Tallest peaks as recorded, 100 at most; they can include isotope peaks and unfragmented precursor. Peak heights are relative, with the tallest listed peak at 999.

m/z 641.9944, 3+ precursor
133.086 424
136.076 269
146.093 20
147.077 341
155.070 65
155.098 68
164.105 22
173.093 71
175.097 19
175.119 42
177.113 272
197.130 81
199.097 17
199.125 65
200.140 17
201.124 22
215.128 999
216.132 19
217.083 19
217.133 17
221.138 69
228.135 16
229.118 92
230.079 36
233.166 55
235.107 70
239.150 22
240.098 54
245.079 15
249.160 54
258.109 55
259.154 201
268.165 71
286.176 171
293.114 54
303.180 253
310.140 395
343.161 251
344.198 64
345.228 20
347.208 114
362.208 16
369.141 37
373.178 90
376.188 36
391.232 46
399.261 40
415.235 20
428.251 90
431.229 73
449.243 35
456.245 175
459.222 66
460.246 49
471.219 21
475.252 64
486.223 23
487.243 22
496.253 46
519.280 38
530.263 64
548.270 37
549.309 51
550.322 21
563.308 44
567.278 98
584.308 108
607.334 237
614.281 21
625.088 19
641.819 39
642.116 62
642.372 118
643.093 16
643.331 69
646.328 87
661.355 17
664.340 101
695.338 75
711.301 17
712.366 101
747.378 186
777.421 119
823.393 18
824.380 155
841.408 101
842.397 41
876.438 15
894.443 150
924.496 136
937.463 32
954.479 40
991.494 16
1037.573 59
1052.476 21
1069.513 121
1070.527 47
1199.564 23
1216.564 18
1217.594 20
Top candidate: LDNLQQEIDFLTALYQ
Match confidence: near certain, 99%
PTMs: none
Error: -0.6 ppm
Intensity explained: 35%
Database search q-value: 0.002
Source protein: Keratin, type II cytoskeletal 1 (KRT1, P04264)
Protein positions: 305-320
Order not shown by the fragments: L1-D2, L11-L14
Interpreted peaks: 147.08 [y1 +Q], 310.14 [y2 +Y], 229.12 [b2 +LD], 343.16 [b3 +N], 456.25 [b4 +L], 584.31 [b5 +Q], 712.37 [b6 +Q], 841.41 [b7 +E], 954.48 [b8 +I], 1069.51 [b9 +D], 1216.56 [b10 +F], 293.11 [y2-NH3], 567.28 [b5-NH3], 695.34 [b6-NH3], 823.39 [b7-H2O], 824.38 [b7-NH3], 937.46 [b8-NH3], 1052.48 [b9-NH3], 1199.56 [b10-NH3], 201.12 [a2], 428.25 [a4], 268.17 [internal-LTA-H2O], 286.18 [internal-LTA], 344.20 [internal-FLT-H2O], 362.21 [internal-FLT], 376.19 [internal-IDF], 399.26 [internal-LTAL], 449.24 [internal-TALY], 471.22 [internal-DNLQ], 486.22 [internal-QEID], 136.08 [Imm-Y]

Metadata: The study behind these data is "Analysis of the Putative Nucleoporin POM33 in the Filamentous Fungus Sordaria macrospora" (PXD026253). The origin of the sample is Sordaria macrospora. Sample conditions: material: mycelium; medium: biomalt maize medium (BMM), liquid; time: 3 days growth; extract: anti-TagRFP-T pulldown, in-gel tryptic digest. The digest was prepared with trypsin. Run on Q Exactive HF. Fragments with a clear isotope pattern were recalculated as singly charged ions.